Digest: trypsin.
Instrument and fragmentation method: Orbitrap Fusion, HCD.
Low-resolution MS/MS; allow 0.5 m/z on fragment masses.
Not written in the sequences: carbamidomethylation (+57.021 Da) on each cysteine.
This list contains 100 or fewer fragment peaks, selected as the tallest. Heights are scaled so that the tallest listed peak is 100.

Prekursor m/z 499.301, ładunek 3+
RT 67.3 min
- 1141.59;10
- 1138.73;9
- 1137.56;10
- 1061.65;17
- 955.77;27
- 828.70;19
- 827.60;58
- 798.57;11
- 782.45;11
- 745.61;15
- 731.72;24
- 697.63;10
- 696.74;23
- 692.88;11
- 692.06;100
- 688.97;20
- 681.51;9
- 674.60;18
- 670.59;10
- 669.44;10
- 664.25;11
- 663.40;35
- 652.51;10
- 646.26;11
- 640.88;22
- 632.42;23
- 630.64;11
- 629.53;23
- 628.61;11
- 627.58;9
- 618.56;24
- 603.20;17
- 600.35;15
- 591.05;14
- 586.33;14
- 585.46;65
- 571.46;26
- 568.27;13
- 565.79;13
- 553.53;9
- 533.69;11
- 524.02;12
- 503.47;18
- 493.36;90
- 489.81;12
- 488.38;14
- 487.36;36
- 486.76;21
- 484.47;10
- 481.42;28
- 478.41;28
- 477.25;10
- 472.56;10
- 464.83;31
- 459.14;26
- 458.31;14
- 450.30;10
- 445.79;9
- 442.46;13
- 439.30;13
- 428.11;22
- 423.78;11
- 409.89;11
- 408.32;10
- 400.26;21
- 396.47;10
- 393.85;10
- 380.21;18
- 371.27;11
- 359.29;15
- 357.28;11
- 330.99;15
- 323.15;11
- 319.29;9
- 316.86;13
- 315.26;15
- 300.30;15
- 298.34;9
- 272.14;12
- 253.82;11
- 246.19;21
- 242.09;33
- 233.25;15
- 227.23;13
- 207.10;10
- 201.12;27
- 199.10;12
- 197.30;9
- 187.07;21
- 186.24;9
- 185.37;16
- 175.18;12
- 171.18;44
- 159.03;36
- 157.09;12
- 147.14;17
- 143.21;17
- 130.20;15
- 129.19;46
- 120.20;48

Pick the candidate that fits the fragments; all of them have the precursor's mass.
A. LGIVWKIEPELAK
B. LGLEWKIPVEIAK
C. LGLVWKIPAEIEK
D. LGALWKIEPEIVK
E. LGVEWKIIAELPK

Select D (LGALWKIEPEIVK).

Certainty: 99%
Peaks accounted for:
129.19	y1-H2O
143.21	a2
147.14	y1
159.03	Imm-W
171.18	b2
242.09	b3
246.19	y2
359.29	y3
478.41	y8^2
488.38	y4
493.36	precursor-H2O^3
571.46	y9^2
585.46	y5
586.33	y5 13C
663.40	y11^2
669.44	b6
692.06	y12^2
827.60	y7
828.70	y7 13C